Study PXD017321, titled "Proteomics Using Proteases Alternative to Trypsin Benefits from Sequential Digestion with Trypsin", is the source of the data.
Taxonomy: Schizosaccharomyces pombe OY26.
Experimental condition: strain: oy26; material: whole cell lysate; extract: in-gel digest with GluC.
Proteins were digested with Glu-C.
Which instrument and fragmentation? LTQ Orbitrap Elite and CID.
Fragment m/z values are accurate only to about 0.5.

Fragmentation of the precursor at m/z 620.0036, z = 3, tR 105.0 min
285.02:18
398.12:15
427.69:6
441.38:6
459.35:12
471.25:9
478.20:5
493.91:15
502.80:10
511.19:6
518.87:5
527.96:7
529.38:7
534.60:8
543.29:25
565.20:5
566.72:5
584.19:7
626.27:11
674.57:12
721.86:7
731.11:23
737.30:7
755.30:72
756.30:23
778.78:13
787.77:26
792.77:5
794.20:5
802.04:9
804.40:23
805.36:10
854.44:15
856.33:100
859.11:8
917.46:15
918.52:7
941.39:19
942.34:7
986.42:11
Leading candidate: AALGKYSILSVEDLIHE
Chance of being right: 0.99
PTMs: none; Elemental formula: C84H136N20O27; Precursor mass error: +0.3 ppm; Matched intensity: 87%; Bond coverage: 11 of 16; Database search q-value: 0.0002; Order taken from the database: A1-L3, G4-S7
Fragment assignments: y2 = 285.02, y3 = 398.12, y7^2 = 427.69, b9^2 = 459.35, y8^2 = 471.25, b10-18^2 = 493.91, b10^2 = 502.80, y4 = 511.19, y9-18^2 = 518.87, y9^2 = 527.96, b11-18^2 = 543.29, y10^2 = 584.19, y5 = 626.27, b13^2 = 674.57, b14-18^2 = 721.86, b14^2 = 731.11, y6-18 = 737.30, y6 = 755.30, y6 M+1 = 756.30, b15^2 = 787.77, y14^2 = 802.04, b8 = 804.40, b8 M+1 = 805.36, y7 = 854.44, b16^2 = 856.33, b9 = 917.46, b9 M+1 = 918.52, y8 = 941.39, y8 M+1 = 942.34